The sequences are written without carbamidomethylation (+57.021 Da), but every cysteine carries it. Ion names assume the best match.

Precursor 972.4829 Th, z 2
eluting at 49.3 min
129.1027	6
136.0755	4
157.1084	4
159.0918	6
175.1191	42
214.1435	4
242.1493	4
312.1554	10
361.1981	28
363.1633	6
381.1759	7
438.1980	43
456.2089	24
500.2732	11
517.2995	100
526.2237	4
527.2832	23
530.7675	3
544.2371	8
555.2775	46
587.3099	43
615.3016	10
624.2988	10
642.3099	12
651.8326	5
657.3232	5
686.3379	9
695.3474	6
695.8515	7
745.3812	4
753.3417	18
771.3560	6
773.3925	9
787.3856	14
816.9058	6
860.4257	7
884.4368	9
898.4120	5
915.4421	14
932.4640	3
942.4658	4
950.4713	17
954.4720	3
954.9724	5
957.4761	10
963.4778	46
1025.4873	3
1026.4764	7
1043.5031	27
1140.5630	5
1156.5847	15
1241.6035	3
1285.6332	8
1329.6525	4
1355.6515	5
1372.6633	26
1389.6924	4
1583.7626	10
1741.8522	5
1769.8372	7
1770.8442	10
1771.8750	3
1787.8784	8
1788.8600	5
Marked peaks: 175.1191: y1 +R, 361.1981: y2 +W, 517.2995: y3 +R, 932.4640: y7, 530.7675: y8^2 +Q, 587.3099: y9^2 +I, 651.8326: y10^2 +E, 1389.6924: y11 +S, 695.3474: y11^2, 773.3925: y13^2 +GV, 816.9058: y14^2 +S, 860.4257: y15^2 +S, 312.1554: b3 +(pyro)-QLS, 456.2089: b5 +SG, 555.2775: b6 +V, 642.3099: b7 +S, 771.3560: b8 +E, 884.4368: b9 +I, 1140.5630: b11 +QQ, 1241.6035: b12 +T, 1583.7626: b15 +ADR, 1769.8372: b16 +W, 157.1084: y1-18, 500.2732: y3-17, 615.3016: y4-17, 686.3379: y5-17, 787.3856: y6-17, 915.4421: y7-17, 1043.5031: y8-17, 1156.5847: y9-17, 1285.6332: y10-17, 1372.6633: y11-17, 381.1759: b4-18, 438.1980: b5-18, 624.2988: b7-18, 753.3417: b8-18, 527.2832: a6, 1741.8522: a16, 963.4778: precursor-18^2, 242.1493: internal-IQ, 159.0918: imm(W), 695.8515: y11^2 M+1, 1770.8442: b16 M+1
Interpretation: (pyro)-QLSSGVSEIQQTADRWR
Confidence: 0.99
Other candidates: n/a
Calculated mass: 1942.9497 Da | Precursor mass error: +0.8 ppm | Cleavages seen: 14 of 16 | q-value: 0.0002 | Source protein: Heat shock protein beta-1 (HSPB1, Q3T149) | Species: Bos taurus | Order taken from the database: Q1-L2, A13-D14

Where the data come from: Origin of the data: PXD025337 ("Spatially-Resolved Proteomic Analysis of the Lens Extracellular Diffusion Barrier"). Organism of origin: Bos taurus. Laser capture microdissection of three cortical regions; soluble and insoluble fractions prepared; reduction, alkylation, Lys-C/trypsin digestion; LC-MS/MS on Q Exactive Plus. Proteins were cut into peptides with trypsin. Note that the data were acquired on Q Exactive Plus with HCD fragmentation.